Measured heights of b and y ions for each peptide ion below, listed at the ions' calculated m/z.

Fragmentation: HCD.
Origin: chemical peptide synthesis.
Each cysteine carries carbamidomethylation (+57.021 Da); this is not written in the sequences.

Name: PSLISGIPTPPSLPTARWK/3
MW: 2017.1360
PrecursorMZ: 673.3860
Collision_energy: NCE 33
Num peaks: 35
147.11 1 y1
185.09 11 b2
298.18 20 b3
333.19 1 y2
379.72 10 y6²⁺
411.26 9 b4
436.26 1 y7²⁺
479.78 1 y8²⁺
489.29 1 y3
498.29 3 b5
528.30 11 y9²⁺
555.31 14 b6
560.33 2 y4
576.83 100 y10²⁺
627.35 2 y11²⁺
661.38 3 y5
668.40 17 b7
675.88 9 y12²⁺
732.42 1 y13²⁺
758.43 28 y6
760.93 1 y14²⁺
765.45 1 b8
804.45 4 y15²⁺
860.99 1 y16²⁺
866.50 5 b9
871.51 2 y7
917.53 1 y17²⁺
958.55 4 y8
961.05 1 y18²⁺
1055.60 15 y9
1147.64 1 b12
1152.65 12 y10
1253.70 2 y11
1260.72 1 b13
1350.75 5 y12

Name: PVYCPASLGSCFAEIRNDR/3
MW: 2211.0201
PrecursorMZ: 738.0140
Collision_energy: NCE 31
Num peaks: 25
175.12 12 y1
197.13 34 b2
290.15 1 y2
337.19 2 y5²⁺
360.19 16 b3
404.19 1 y3
437.23 1 y7²⁺
510.76 1 y8²⁺
520.22 9 b4
590.78 1 y9²⁺
617.28 1 b5
634.30 1 y10²⁺
662.81 7 y11²⁺
673.37 4 y5
688.31 1 b6
719.35 5 y12²⁺
762.86 9 y13²⁺
775.34 1 b7
798.38 7 y14²⁺
802.42 1 y6
846.91 100 y15²⁺
888.43 1 b8
926.93 30 y16²⁺
1008.46 49 y17²⁺
1057.99 7 y18²⁺

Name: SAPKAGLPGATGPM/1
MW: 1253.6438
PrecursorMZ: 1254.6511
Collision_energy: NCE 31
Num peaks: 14
247.11 6 y2
304.13 3 y3
405.18 4 y4
455.26 4 b5
476.22 2 y5
512.28 4 b6
625.37 18 b7
630.29 100 y7
743.38 5 y8
779.44 2 b9
800.40 2 y9
850.48 13 b10
951.53 6 b11
1096.58 21 y12

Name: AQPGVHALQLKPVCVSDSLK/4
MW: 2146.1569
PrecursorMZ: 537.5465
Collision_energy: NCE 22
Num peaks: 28
147.11 1 y1
200.10 13 b2
295.66 1 b6²⁺
297.16 1 b3
331.17 1 b7²⁺
347.23 1 y3
387.72 1 b8²⁺
451.75 1 b9²⁺
462.26 1 y4
500.61 1 b14³⁺
502.76 2 y9²⁺
519.96 1 y14³⁺
549.29 1 y5
565.65 1 y15³⁺
566.81 1 y10²⁺
598.67 1 y16³⁺
617.68 4 y17³⁺
623.35 1 y11²⁺
648.36 1 y6
650.03 100 y18³⁺
687.38 2 y12²⁺
692.71 31 y19³⁺
743.92 1 y13²⁺
750.41 1 b14²⁺
779.44 1 y14²⁺
808.39 1 y7
847.97 1 y15²⁺
1004.51 2 y9

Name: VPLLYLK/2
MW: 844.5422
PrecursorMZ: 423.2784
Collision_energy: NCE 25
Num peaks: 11
147.11 2 y1
197.13 5 b2
260.20 1 y2
310.21 1 b3
325.22 1 y5²⁺
373.74 100 y6²⁺
536.34 8 y4
586.36 1 b5
649.43 15 y5
699.44 1 b6
746.48 24 y6

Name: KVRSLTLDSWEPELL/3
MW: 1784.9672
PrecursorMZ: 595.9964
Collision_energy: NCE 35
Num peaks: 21
132.10 94 y1
245.19 79 y2
384.27 6 b3
399.76 2 b7²⁺
457.28 15 b8²⁺
471.28 19 y4
500.79 23 b9²⁺
584.39 6 b5
593.83 44 b10²⁺
600.32 3 y5
658.35 100 b11²⁺
685.44 6 b6
706.88 23 b12²⁺
771.40 42 b13²⁺
798.52 11 b7
827.94 6 b14²⁺
913.55 31 b8
1000.58 21 b9
1186.66 22 b10
1315.68 39 y11
1315.70 39 b11

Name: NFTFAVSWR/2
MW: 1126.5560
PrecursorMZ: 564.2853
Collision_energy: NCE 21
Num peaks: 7
262.12 49 b2
363.17 15 b3
448.23 18 y3
547.30 21 y4
618.34 24 y5
765.40 62 y6
866.45 100 y7

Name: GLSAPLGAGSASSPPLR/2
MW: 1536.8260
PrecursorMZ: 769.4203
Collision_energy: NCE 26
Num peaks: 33
171.11 6 b2
175.12 2 y1
258.14 11 b3
288.20 1 y2
329.18 7 b4
385.26 1 y3
426.23 3 b5
482.31 20 y4
500.26 1 y11²⁺
539.32 3 b6
556.81 1 y12²⁺
569.34 5 y5
596.34 7 b7
605.33 100 y13²⁺
640.85 17 y14²⁺
656.37 7 y6
667.38 5 b8
684.37 4 y15²⁺
724.40 1 b9
727.41 6 y7
811.43 1 b10
814.44 6 y8
871.46 24 y9
882.47 1 b11
942.50 9 y10
969.50 1 b12
999.52 22 y11
1056.53 2 b13
1112.61 5 y12
1209.66 39 y13
1280.70 1 y14
1363.72 1 b16
1367.73 1 y15

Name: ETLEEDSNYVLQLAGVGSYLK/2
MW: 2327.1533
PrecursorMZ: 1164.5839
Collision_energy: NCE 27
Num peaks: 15
260.20 8 y2
344.18 8 b3
473.22 9 b4
510.29 10 y4
567.31 91 y5
723.40 71 y7
794.44 68 y8
907.52 65 y9
1035.58 54 y10
1081.43 26 b9
1148.67 100 y11
1180.50 23 b10
1247.74 51 y12
1410.80 31 y13
1726.90 13 y16

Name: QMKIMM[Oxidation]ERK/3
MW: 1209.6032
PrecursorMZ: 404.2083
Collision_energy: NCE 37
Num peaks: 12
147.11 69 y1
152.11 31 y2²⁺
290.15 20 y4²⁺
303.21 89 y2
355.67 32 y5²⁺
388.20 43 b3
412.21 21 y6²⁺
432.26 100 y3
579.29 57 y4
632.33 17 b5
710.33 70 y5
823.42 20 y6

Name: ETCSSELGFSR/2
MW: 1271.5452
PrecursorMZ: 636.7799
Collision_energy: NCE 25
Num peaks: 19
175.12 6 y1
231.10 11 b2
262.15 32 y2
391.13 6 b3
409.22 17 y3
466.24 100 y4
478.16 3 b4
521.73 49 y9²⁺
565.19 1 b5
572.26 9 y10²⁺
579.32 57 y5
694.23 3 b6
708.37 37 y6
795.40 53 y7
807.32 2 b7
882.43 60 y8
1011.41 1 b9
1042.46 30 y9
1143.51 1 y10